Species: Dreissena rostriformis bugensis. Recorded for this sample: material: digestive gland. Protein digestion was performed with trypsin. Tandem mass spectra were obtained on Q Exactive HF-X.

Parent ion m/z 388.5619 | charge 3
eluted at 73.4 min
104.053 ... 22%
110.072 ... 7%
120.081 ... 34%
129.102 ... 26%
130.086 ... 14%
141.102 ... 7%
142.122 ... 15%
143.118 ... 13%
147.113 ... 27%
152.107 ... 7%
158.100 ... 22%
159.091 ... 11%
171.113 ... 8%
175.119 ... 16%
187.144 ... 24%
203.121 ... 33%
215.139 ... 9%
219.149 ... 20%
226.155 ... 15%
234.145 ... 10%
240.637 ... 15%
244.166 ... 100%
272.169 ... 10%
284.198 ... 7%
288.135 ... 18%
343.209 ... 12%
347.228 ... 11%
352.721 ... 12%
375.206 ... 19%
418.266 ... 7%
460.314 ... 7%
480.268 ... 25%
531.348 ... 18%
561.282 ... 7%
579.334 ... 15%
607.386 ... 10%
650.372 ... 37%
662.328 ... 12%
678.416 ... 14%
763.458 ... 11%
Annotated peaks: 175.119 is y1 +R, 272.169 is y2 +P, 343.209 is y3 +A, 480.268 is y4 +H, 240.637 is y4++, 579.334 is y5 +V, 650.372 is y6 +A, 763.458 is y7 +I, 284.198 is internal VIA, 104.053 is imm M, 110.072 is imm H
Candidate sequences:
  MLGVIAVHAPR, 0.99
Monoisotopic mass: 1162.6645 Da
Mass error: -0.5 ppm
Source protein: VWFD domain-containing protein (DPMN_105036, A0A9D4H8U5)
Observed mass: 1162.664 Da